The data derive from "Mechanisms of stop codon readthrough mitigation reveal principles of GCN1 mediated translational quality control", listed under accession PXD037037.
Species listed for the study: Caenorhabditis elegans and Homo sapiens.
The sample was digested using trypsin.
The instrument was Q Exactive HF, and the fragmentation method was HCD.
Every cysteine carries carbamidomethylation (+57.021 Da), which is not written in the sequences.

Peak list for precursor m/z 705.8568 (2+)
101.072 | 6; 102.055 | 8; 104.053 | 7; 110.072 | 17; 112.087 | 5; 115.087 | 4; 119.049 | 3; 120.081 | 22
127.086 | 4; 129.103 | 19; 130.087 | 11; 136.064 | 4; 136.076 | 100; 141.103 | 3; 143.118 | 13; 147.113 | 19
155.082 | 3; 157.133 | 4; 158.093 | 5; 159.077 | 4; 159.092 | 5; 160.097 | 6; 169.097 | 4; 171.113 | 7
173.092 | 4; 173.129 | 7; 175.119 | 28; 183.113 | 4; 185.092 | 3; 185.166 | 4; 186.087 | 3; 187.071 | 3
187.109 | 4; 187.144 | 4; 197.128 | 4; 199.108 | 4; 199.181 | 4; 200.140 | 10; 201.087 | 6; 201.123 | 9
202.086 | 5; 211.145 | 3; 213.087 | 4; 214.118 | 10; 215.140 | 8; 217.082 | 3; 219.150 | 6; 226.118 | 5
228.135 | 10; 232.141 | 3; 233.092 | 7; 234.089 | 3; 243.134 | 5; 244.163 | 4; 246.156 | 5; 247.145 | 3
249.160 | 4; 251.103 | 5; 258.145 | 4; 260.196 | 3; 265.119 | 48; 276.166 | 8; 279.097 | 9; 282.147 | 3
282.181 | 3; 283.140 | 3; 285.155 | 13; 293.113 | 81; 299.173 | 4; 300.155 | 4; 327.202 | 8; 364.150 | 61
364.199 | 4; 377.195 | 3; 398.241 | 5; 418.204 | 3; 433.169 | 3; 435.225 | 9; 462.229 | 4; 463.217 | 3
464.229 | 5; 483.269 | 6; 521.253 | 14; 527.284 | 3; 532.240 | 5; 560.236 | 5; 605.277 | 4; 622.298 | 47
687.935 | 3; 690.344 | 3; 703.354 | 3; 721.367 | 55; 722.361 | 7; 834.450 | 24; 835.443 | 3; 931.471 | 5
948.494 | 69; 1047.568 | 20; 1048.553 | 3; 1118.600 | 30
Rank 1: YEAVNLVTGSMAR (confidence 0.99)
Mods: none | Formula: C60H99N17O20S | Theoretical neutral mass: 1409.6973 Da | Mass error: +1.2 ppm | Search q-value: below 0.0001 | From protein: DUF1525 domain-containing protein (d1054.10, Q18943) | Position in protein: 142-154 | Organism: Caenorhabditis elegans | Order taken from the database: Y1-E2
Marked peaks: 102.055 E immonium; 104.053 M immonium; 112.087 R-17 immonium; 136.076 Y immonium; 143.118 AV-28 internal; 158.093 y1-17; 159.077 TG internal; 171.113 AV internal; 173.092 EA-28 internal; 173.129 VT-28 internal; 175.119 y1; 183.113 VT-18 internal; 200.140 NL-28 internal; 201.087 EA internal; 201.123 VT internal; 214.118 VN internal; 228.135 NL internal; 246.156 y2; 258.145 VTG internal; 265.119 a2; 282.147 EAV-18 internal; 285.155 AVN internal; 293.113 b2; 300.155 EAV internal; 327.202 VNL internal; 364.150 b3; 377.195 y3; 398.241 AVNL internal; 435.225 a4; 463.217 b4; 464.229 y4; 521.253 y5; 560.236 b5-17; 605.277 y6-17; 622.298 y6; 690.344 b6; 703.354 y7-18; 721.367 y7; 834.450 y8; 931.471 y9-17; 948.494 y9; 1047.568 y10; 1118.600 y11